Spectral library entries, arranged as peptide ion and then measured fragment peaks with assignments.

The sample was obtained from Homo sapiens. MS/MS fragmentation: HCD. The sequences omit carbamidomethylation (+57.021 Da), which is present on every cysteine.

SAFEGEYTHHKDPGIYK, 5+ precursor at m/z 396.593
110.072 1083 imm(H)
120.081 10000 imm(F)
129.103 3291 y1-18
130.051 690
130.087 1331 y1-17
131.082 1917 a2
136.076 4688 imm(Y)
141.066 657 b2-18
147.113 1713 y1
155.082 715 int(PG)
159.077 1707 b2
171.077 680
175.120 889
187.072 635 int(EG)
189.087 665
191.119 684
217.082 569
227.103 923
232.062 4932
235.109 611
237.992 1105
239.115 698 int(TH)
249.123 555 int(FE-28)
261.124 1080
268.166 830 int(PGI)
277.119 876 int(FE)
281.980 1884
288.135 664 b3-18
288.205 1092
289.172 1886 y5^2
292.167 609 y2-18
295.012 1704
302.683 3069
305.992 4907
306.146 1912 b3
310.179 2285 y2
327.131 781
329.195 557
381.189 798 int(HKD)
391.683 1305
399.213 659 y10^3
410.733 630 y7^2
415.730 764
417.180 625 b4-18
447.201 1501
453.568 2480 y11^3
479.261 1034 y8^2
480.285 955 y4
490.579 3293
493.584 666
507.304 1110
509.583 555
515.590 679 y13^3
516.256 682
518.255 1051
547.793 1088 y9^2
552.599 640
577.337 5151 y5
580.779 650
598.316 746 y10^2
604.361 2830
649.292 633
820.461 596 y7
957.514 634 y8
Conf.: 99%

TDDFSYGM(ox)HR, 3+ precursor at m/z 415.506
110.072 1389 imm(H)
120.081 8940 imm(F)
129.066 2559
129.103 992
136.076 4419 imm(Y)
145.097 1005
147.113 765
153.066 606
171.077 5874
173.056 668
175.087 677
175.120 2408 y1
183.150 1616
185.056 878
189.087 4028 a2
199.072 776 b2-18
203.067 876 int(DD-28)
207.113 1132 int(FS-28)
217.082 3521 b2
223.108 2693 int(SY-28)
231.062 1973 int(DD)
235.108 10000 int(FS)
242.150 634
251.103 601 int(SY)
258.621 926 y4^2
263.104 2465 int(DF)
306.170 1455
308.155 903 y5-64^2
312.178 1919 y2
320.167 1003
332.116 1399
339.204 654
340.153 2404 y5^2
344.977 640
350.136 1332 int(DFS)
351.671 994 y6-64^2
371.199 671
374.664 604 y6-18^2
378.130 927 int(DDF)
383.670 4475 y6^2
395.216 827 y3-64
425.206 1333 y7-64^2
447.151 824
452.237 6147 y4-64
457.204 2561 y7^2
459.215 896 y3
482.719 1006 y8-64^2
505.263 1798
507.757 1072
508.250 1257
514.718 1913 y8^2
516.237 8628 y4
563.227 657 y9-18^2
572.233 2212 y9^2
573.304 1742
604.335 1370
615.302 5068 y5-64
639.329 670
679.300 5205 y5
702.333 7085 y6-64
741.394 801
766.331 7920 y6
849.397 798 y7-64
904.456 984
Conf.: 99%

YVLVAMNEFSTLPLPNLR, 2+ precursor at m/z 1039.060
110.072 624
120.082 1666 imm(F)
129.103 1198
130.087 394
136.076 3799 imm(Y)
138.056 424
147.114 399
168.066 433
175.120 1831 y1
181.098 690
185.165 499
187.145 629
197.129 432
199.109 385
201.124 393
204.088 1172
226.119 526
235.144 1453 a2
263.140 3521 b2
284.198 415 int(LVA)
292.130 731
325.187 396 int(LPN)
361.198 665
376.224 2781 b3
447.311 373
452.185 362
472.291 544
475.294 622 b4
499.304 3875 y4
546.328 496 b5
578.303 461
709.333 454
709.441 10000 y6
792.422 441
822.523 2166 y7
903.438 633 b8-17
920.452 510 b8
923.566 1266 y8
986.530 428
1010.602 2418 y9
1032.508 1219
1041.556 552
1051.507 706
1120.540 399
1122.577 431
1157.689 2517 y10
1209.543 679
1216.590 486
1222.047 609
1265.556 597
1270.615 710
1286.717 1462 y11
1312.675 2249
1400.766 3003 y12
1424.823 526
1427.653 621
1531.805 1882 y13
1532.791 1935
1540.778 663
1576.709 2175
1578.701 615
1602.849 3323 y14
1603.823 2312
1604.851 630
Conf.: 99%